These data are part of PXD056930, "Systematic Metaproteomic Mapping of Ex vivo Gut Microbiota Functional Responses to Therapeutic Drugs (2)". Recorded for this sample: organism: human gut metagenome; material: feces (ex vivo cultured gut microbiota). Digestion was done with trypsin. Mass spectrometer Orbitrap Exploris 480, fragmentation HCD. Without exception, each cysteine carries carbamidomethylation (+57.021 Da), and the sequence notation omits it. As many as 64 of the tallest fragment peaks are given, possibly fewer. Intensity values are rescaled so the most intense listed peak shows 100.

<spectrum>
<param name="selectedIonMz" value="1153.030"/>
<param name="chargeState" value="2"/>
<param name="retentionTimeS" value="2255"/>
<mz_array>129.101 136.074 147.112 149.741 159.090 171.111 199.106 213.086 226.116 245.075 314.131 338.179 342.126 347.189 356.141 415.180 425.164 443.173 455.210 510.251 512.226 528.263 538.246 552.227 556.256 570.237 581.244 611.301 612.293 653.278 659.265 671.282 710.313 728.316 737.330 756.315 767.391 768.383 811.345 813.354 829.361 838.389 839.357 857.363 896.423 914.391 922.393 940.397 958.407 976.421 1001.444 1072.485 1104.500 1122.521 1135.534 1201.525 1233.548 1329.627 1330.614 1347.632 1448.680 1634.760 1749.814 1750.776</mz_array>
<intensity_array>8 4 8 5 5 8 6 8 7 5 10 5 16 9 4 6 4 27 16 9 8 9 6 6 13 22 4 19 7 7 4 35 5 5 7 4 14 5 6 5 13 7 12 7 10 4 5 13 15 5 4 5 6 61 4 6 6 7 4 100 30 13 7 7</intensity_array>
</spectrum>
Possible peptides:
1. TPDELDWTPQPEEGVTYAEK | firm, 99%
Mods: none
Chemical formula: C102H149N23O38
Calculated mass: 2304.0434 Da
Share of listed intensity explained: 82%
Measured neutral mass: 2304.045 Da
Peaks accounted for: y1-H2O (129.10), imm Y (136.07), y1 (147.11), imm W (159.09), a2 (171.11), b2 (199.11), internal PD (213.09), internal PQ (226.12), internal DE (245.08), b3 (314.13), internal PDE (342.13), y3 (347.19), internal PEE (356.14), a4 (415.18), b4-H2O (425.16), b4 (443.17), internal PDEL (455.21), y4 (510.25), a5 (528.26), b5-H2O (538.25), b5 (556.26), internal PDELD (570.24), y5 (611.30), b6-H2O (653.28), b6 (671.28), internal PDELDW (756.32), y7 (767.39), a7 (829.36), b7-H2O (839.36), b7 (857.36), y8 (896.42), b8-H2O (940.40), b8 (958.41), y10-H2O (1104.50), y10 (1122.52), y11-NH3 (1233.55), y12-H2O (1329.63), y12-NH3 (1330.61), y12 (1347.63), y13 (1448.68), y14 (1634.76)